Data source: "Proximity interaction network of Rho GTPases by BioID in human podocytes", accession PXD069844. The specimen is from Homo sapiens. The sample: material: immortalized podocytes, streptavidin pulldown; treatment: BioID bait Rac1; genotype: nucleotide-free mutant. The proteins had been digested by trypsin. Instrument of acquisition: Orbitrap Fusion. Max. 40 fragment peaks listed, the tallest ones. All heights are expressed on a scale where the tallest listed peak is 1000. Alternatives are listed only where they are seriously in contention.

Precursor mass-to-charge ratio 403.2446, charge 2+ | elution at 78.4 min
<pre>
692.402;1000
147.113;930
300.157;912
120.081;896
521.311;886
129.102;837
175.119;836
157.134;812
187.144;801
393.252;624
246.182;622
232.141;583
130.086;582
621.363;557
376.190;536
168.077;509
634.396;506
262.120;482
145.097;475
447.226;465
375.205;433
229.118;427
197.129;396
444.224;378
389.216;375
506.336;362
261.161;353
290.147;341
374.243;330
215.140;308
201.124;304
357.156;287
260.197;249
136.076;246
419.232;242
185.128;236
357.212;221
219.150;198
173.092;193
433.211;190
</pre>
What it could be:
1. IADIFVK (prob. 99%)
Modifications: none
Molecular formula: C39H64N8O10
Monoisotopic mass: 804.4745 Da
Precursor mass error: +0.1 ppm
Share of listed intensity explained: 47%
Backbone bonds with an ion: 6 of 6
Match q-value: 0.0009
Organism: Homo sapiens
Observed mass: 804.475 Da
Peak annotations: 147.113 = y1+ | 246.182 = y2+ | 393.252 = y3+ | 506.336 = y4+ | 621.363 = y5+ | 692.402 = y6+ | 185.128 = b2+ | 300.157 = b3+ | 129.102 = y1-H2O+ | 130.086 = y1-NH3+ | 157.134 = a2+ | 376.190 = int(DIF) | 447.226 = int(ADIF) | 120.081 = immonium F